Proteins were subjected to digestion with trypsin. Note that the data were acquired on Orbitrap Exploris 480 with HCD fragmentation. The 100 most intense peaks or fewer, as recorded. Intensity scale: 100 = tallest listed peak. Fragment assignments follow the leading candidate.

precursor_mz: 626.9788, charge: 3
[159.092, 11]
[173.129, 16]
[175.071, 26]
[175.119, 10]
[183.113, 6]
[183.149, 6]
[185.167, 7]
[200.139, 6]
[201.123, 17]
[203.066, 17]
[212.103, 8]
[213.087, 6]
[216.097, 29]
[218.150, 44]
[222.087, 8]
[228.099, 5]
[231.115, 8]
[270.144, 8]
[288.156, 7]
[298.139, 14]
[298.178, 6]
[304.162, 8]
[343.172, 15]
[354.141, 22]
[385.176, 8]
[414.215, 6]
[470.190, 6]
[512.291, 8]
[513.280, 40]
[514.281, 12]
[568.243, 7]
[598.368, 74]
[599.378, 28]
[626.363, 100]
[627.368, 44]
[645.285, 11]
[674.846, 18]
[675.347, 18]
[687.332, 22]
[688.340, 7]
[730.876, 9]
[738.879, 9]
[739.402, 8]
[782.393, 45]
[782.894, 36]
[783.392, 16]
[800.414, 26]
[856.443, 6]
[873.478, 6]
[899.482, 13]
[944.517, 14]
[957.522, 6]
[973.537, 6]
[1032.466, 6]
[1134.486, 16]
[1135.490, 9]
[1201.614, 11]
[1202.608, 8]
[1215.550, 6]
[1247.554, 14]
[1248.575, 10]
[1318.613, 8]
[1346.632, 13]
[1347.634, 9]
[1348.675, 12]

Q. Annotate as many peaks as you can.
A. y14++ at 782.393, y2 at 218.150, y14++ 13C at 782.894, a2 at 175.071, y12++ 13C at 675.347, y12++ at 674.846, b2 at 203.066, y2-NH3 at 201.123, y14++ 13C2 at 783.392, b3-H2O at 298.139, y9 at 944.517, y12 at 1348.675, y11 at 1201.614, y13++ at 738.879, b4-H2O at 385.176, y11 13C at 1202.608, a3 at 288.156, y8 at 873.478, y8-NH3 at 856.443, y2-H2O at 200.139

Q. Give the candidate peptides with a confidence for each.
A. DSISQFEQAGRDDLVAK 99%

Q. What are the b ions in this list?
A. b2.

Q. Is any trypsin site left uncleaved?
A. 1 found, after R11.

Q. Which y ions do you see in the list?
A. y2, y8, y9, y11, y12, y13 and y14.